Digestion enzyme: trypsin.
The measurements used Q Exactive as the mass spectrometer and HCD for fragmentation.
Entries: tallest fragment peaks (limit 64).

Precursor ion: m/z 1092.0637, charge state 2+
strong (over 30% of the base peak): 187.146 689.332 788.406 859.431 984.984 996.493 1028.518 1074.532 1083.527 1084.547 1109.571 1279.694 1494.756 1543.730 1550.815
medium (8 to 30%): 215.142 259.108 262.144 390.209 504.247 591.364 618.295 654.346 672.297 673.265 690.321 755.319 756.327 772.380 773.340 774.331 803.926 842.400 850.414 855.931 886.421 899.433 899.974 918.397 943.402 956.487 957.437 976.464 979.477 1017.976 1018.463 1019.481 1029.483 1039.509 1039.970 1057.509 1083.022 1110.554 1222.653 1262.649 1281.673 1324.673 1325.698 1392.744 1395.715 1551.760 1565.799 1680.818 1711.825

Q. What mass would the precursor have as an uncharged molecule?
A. Using (m/z − 1.00728) × 2, the mass is 2182.113 Da.

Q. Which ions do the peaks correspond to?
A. a2 187.15, b2 215.14, y2 262.14, y4 504.25, y5 618.30, y6-NH3 672.30, b7-NH3 673.27, y6 689.33, b8-H2O 773.34, y7 788.41, y8-NH3 842.40, y16 2+ 855.93, y8 859.43, b9-H2O 886.42, y17 2+ 899.43, y18 2+ 956.49, y19-NH3 2+ 976.46, y9-NH3 979.48, y19 2+ 984.98, y9 996.49, b11-NH3 1057.51, b11 1074.53, parent-H2O 2+ 1083.02, parent-NH3 2+ 1083.53, y10 1109.57, y11 1222.65, y12-NH3 1262.65, y12 1279.69, b13 1324.67, y13 1392.74, b14 1395.72, b15 1494.76, y15 1550.82, b16 1565.80

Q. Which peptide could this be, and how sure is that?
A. TIGNSC[Carbamidomethyl]GTIGLIHAVANNQDK (99%)